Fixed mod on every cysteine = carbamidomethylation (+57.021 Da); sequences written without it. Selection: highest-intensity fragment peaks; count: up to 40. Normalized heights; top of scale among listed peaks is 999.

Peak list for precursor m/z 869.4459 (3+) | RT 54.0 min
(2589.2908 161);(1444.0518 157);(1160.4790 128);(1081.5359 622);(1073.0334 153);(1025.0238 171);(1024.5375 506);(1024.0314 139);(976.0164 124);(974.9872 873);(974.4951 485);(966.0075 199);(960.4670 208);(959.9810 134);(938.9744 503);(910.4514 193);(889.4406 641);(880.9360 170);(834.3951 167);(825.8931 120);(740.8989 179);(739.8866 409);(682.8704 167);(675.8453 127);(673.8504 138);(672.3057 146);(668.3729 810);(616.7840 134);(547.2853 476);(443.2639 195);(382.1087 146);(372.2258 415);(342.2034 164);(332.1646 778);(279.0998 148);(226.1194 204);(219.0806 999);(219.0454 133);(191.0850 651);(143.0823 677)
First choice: SMLLDVAVSPDDRFILTADRDEK (confidence 0.90)
PTMs: none
Calculated monoisotopic mass: 2605.3058 Da
Precursor mass error: +3.9 ppm
Share of listed intensity explained: 49%
Backbone bonds with an ion: 10 of 22
Source protein: tRNA (guanine-N(7)-)-methyltransferase non-catalytic subunit WDR4 (WDR4, P57081)
Protein positions: 146-168
Organism: Homo sapiens
Measured neutral mass: 2605.316 Da
Assigned peaks: 547.2853: y4 | 834.3951: y7 | 739.8866: y12++ | 889.4406: y15++ | 938.9744: y16++ | 974.4951: y17++ | 1024.0314: y18++ | 1081.5359: y19++ | 219.0806: b2 | 332.1646: b3 | 880.9360: y15-NH3++ | 1073.0334: y19-NH3++ | 191.0850: a2 | 342.2034: internal LLD

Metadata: Species sampled: Homo sapiens. Ion dissociation was performed by HCD.